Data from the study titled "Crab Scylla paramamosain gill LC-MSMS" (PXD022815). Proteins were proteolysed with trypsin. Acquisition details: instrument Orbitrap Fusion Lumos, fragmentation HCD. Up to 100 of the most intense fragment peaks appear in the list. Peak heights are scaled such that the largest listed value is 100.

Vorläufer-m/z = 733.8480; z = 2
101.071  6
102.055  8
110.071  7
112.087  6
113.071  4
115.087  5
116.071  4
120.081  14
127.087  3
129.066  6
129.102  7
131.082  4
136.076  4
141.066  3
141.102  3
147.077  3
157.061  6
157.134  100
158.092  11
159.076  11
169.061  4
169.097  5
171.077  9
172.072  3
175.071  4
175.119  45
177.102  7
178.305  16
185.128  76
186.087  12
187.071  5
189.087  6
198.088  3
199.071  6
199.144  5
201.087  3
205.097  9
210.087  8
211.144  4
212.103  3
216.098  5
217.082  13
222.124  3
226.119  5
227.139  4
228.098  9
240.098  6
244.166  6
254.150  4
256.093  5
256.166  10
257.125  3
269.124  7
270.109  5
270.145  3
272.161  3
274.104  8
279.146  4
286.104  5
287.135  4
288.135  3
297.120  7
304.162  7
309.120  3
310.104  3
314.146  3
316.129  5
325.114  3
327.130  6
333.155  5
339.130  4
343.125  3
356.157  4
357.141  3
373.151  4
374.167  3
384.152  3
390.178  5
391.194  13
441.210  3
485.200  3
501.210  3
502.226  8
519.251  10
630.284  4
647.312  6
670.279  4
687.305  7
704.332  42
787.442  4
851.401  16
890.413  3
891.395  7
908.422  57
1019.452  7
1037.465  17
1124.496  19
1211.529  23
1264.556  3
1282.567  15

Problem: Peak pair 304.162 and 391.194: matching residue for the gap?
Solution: That is a gap of 87.032, so it matches serine (S) (residue mass 87.032).

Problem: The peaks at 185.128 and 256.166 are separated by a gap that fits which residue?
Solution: Peak-to-peak difference 71.038; matches alanine (A), residue mass 71.037.

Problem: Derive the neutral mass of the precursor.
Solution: A neutral mass of 1465.681 Da follows from (m/z − 1.00728) × 2.

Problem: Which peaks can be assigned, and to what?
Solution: y1 +R = 175.119, y2 +E = 304.162, y3 +S = 391.194, y4 +Q = 519.251, y5 +Q = 647.312, y6 +G = 704.332, y7 +F = 851.401, y8 +G = 908.422, y9 +E = 1037.465, y10 +S = 1124.496, y11 +S = 1211.529, y12 +A = 1282.567, b2 +AL = 185.128, b3 +A = 256.166, y1-NH3 = 158.092, y2-NH3 = 287.135, y3-NH3 = 374.167, y4-NH3 = 502.226, y5-NH3 = 630.284, y6-NH3 = 687.305, y8-H2O = 890.413, y8-NH3 = 891.395, y9-H2O = 1019.452, y12-H2O = 1264.556, a2 = 157.134, internal-AS-CO = 131.082, internal-AS-H2O = 141.066, internal-SS-CO = 147.077, internal-SS-H2O = 157.061, internal-AS = 159.076, internal-EG-H2O = 169.061, internal-SS = 175.071, internal-GF-CO = 177.102, internal-GQ = 186.087, internal-EG = 187.071, internal-SE-CO = 189.087, internal-QS-H2O = 198.088, internal-SE-H2O = 199.071, internal-GF = 205.097, internal-QS = 216.098, internal-SE = 217.082, internal-LAS-H2O = 254.150, internal-SEG-H2O = 256.093, internal-QQ = 257.125, internal-LAS = 272.161, internal-SEG = 274.104, internal-GQQ = 314.146, internal-FGQ = 333.155, internal-GFGQ = 390.178, imm. Q = 101.071, imm. E = 102.055, imm. R-NH3 = 112.087, imm. F = 120.081

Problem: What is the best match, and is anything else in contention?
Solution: ALASSEGFGQQSER, near certain

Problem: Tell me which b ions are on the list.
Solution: b2 and b3.

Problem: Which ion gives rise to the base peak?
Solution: m/z 157.134 = a2; the first 2 residues (AL), charge 1+, minus CO.